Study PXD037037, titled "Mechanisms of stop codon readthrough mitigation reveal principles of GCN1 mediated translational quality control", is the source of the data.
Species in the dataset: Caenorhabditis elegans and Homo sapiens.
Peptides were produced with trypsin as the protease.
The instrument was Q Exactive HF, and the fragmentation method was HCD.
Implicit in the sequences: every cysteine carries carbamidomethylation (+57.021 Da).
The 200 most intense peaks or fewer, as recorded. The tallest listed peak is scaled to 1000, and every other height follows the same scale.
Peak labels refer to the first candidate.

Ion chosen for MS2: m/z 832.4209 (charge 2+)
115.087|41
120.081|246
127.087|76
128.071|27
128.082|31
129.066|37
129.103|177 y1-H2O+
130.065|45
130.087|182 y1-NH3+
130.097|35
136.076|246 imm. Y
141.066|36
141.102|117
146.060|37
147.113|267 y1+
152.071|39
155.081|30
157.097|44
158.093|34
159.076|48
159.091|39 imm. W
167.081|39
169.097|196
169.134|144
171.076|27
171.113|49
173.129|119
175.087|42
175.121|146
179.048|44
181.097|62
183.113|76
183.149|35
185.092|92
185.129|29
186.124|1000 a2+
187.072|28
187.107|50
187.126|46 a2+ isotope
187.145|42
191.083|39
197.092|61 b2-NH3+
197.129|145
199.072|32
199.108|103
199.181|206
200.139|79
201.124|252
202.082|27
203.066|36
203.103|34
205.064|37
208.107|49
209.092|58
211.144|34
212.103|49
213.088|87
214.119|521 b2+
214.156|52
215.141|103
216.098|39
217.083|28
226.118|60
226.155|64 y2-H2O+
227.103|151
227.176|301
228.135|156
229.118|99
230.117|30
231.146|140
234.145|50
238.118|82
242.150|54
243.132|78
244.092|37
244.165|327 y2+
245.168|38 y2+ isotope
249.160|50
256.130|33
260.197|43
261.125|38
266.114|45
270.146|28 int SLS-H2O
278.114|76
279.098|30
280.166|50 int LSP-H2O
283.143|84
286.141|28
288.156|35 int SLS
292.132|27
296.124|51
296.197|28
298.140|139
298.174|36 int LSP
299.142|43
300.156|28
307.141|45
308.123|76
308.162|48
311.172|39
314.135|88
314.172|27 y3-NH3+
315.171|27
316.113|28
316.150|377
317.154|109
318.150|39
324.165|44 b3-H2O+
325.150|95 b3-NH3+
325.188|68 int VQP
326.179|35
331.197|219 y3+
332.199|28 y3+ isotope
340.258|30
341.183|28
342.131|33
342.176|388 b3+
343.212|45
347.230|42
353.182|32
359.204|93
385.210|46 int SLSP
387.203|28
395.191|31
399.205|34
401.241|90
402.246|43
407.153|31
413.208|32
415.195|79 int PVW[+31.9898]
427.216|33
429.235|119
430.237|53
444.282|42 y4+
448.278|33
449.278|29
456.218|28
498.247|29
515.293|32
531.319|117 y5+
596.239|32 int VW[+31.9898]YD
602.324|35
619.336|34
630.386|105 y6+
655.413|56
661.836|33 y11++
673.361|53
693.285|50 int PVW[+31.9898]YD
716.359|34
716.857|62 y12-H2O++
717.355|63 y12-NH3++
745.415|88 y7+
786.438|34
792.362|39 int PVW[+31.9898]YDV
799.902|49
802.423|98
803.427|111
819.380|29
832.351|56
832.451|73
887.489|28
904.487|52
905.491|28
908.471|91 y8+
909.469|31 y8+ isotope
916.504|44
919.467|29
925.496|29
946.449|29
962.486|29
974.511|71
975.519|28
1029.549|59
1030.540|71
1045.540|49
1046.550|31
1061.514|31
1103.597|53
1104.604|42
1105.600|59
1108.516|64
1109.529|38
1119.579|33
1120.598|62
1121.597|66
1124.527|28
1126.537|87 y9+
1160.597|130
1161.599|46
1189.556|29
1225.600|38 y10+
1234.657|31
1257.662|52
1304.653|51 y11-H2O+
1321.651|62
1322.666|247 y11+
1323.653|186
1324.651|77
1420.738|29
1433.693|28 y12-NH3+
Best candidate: NVQPVW[+31.9898]YDVSLSPK - 90%
PTMs: dioxidation on W6 | Monoisotopic mass: 1662.8253 Da | Mass error: +1.1 ppm | Share of listed intensity explained: 35% | Bond coverage: 12 of 13 | From protein: Aminopeptidase-like protein AC3.5 (AC3.5, Q17405) | Protein positions: 159-172 | Protein's organism: Caenorhabditis elegans